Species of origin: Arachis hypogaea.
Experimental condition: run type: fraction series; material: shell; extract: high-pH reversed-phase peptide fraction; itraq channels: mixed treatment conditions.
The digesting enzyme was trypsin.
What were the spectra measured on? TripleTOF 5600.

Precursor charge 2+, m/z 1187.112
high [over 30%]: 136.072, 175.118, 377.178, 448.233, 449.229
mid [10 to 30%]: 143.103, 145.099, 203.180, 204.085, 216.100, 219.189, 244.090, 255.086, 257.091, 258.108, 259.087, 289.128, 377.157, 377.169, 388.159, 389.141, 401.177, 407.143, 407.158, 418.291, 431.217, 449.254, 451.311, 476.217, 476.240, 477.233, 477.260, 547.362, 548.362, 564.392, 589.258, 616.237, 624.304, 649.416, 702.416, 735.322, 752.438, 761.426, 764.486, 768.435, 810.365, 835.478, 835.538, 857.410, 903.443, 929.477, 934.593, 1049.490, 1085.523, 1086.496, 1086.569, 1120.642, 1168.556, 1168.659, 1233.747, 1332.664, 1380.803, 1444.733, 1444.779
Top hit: ENYLNTEEFIDAVAAELK(+304.21) (near certain)
PTMs: an iTRAQ 8-plex tag on K18; Formula: C99[13C]7H165N24[15N]O36; Calculated mass: 2372.2054 Da; Cleavages seen: 10 of 17; From protein: Isocitrate dehydrogenase [NADP] (Ahy_A07g032256, A0A444YCA5); Position in protein: 389-406; Observed mass: 2372.209 Da
Explained peaks:
- y1, 451.311
- y2, 564.392
- y4, 764.486
- y6, 934.593
- y8, 1120.642
- y9, 1233.747
- y10, 1380.803
- b2, 244.090
- b3, 407.158
- b6, 735.322
- b3-H2O, 389.141
- a2, 216.100